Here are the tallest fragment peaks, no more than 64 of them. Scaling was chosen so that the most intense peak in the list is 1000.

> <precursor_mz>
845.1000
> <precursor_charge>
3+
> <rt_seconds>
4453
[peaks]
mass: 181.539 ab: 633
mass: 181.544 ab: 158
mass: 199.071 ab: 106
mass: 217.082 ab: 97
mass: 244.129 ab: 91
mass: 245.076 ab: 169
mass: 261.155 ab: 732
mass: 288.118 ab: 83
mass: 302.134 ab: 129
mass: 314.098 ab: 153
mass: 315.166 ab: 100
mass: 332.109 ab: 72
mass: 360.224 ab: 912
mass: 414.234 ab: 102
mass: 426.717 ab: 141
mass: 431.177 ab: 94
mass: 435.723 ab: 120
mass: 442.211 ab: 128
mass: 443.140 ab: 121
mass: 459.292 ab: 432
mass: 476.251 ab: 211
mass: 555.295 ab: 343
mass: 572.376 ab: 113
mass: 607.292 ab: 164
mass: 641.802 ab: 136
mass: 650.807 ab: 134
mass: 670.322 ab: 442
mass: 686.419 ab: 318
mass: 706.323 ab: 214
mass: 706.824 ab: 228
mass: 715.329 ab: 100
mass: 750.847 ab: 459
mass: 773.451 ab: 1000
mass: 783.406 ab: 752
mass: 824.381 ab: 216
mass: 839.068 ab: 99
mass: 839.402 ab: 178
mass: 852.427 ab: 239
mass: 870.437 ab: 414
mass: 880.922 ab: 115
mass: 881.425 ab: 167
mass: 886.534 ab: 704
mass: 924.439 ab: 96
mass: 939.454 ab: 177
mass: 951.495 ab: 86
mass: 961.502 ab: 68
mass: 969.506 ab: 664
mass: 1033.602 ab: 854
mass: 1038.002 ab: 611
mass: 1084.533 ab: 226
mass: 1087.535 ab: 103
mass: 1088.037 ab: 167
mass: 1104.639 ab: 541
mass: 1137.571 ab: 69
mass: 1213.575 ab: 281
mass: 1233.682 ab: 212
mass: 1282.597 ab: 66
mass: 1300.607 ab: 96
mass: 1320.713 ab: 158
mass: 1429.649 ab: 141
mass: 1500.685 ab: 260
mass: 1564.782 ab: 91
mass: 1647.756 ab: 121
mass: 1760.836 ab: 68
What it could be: {"M[+15.9949]AQLLD[-18.0106]LSVDESEAFLSNLVVNK": "very weak, 35%", "something unlisted": "moderate, 65%"}
Fragment assignments:
ES-H2O internal	199.07
ES internal	217.08
y2-NH3	244.13
DE internal	245.08
y2	261.16
SEA internal	288.12
SVD internal	302.13
DES-H2O internal	314.10
LSN internal	315.17
DES internal	332.11
y3	360.22
SNLV internal	414.23
SVDE internal	431.18
b4-H2O	442.21
y4	459.29
b5-H2O	555.30
y5	572.38
b6	670.32
y6	686.42
y7	773.45
b7	783.41
b8-H2O	852.43
b8	870.44
y8	886.53
b9-H2O	951.50
b9	969.51
y9	1033.60
b10	1084.53
y10	1104.64
b11	1213.58
y11	1233.68
b12-H2O	1282.60
b12	1300.61
y12	1320.71
b13	1429.65
b14	1500.69
y14	1564.78
b15	1647.76
b16	1760.84

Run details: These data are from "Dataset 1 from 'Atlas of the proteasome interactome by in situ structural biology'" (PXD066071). The sample was obtained from Homo sapiens. Sample conditions: treatment: in situ SDA crosslinking with UV; fraction: SEC fraction 5. Digested with trypsin. The experiment used Orbitrap Eclipse as its mass spectrometer.